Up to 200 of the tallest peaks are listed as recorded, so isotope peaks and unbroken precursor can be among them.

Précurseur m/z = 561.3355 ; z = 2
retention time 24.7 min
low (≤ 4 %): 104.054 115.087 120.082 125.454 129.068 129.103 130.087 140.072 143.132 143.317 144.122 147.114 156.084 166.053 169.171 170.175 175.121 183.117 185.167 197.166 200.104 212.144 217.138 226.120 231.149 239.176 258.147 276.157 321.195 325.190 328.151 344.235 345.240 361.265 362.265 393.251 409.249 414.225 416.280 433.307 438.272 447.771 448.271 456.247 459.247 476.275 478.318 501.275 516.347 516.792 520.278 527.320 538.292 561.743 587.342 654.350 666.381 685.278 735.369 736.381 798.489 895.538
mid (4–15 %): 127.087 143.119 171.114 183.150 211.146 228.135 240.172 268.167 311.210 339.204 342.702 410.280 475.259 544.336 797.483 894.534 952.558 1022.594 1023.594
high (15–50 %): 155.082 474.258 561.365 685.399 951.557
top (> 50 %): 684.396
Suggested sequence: VAGPIPLPTEK (prob. 0.99)
Elemental formula: C52H88N12O15 | Neutral mass: 1120.656 Da | Cleavage: one end was not made by the enzyme | Stretches of unproven order: P8-T9
Fragment assignments:
- int. GP-CO, 127.087
- int. AG, 129.068
- y1-H2O, 129.103
- y1-NH3, 130.087
- a2, 143.119
- a2 13C, 144.122
- y1, 147.114
- int. GP, 155.082
- int. GP 13C, 156.084
- b2, 171.114
- int. PI-CO, 183.150
- int. PI, 211.146
- int. AGP, 226.120
- b3, 228.135
- y2-H2O, 258.147
- int. GPI, 268.167
- y2, 276.157
- b4, 325.190
- int. PTE, 328.151
- int. AGPI, 339.204
- y6^2, 342.702
- int. PLPT, 409.249
- a5, 410.280
- b5, 438.272
- y8^2, 447.771
- y8^2 13C, 448.271
- y4-H2O, 456.247
- y4, 474.258
- y4 13C, 475.259
- int. PLPTE, 538.292
- y5, 587.342
- y6-H2O, 666.381
- y6, 684.396
- y6 13C, 685.399
- y7, 797.483
- y7 13C, 798.489
- y8, 894.534
- y8 13C, 895.538
- y9, 951.557
- y9 13C, 952.558
- y10, 1022.594
- y10 13C, 1023.594

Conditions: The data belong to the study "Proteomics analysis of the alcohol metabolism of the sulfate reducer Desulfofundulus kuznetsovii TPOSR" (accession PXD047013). This one is from Desulfofundulus sp. TPOSR. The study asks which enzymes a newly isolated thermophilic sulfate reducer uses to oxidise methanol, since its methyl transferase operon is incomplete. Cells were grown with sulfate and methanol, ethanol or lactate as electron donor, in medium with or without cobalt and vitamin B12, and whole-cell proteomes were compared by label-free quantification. Sample conditions: strain: TPOSR (DSM 110707); genome: GCF_011393055.1; material: cells; treatment: methanol (20 mM) as electron donor; time: mid-exponential phase. Digestion enzyme: trypsin. How were the spectra acquired? On Orbitrap Exploris 480, using HCD.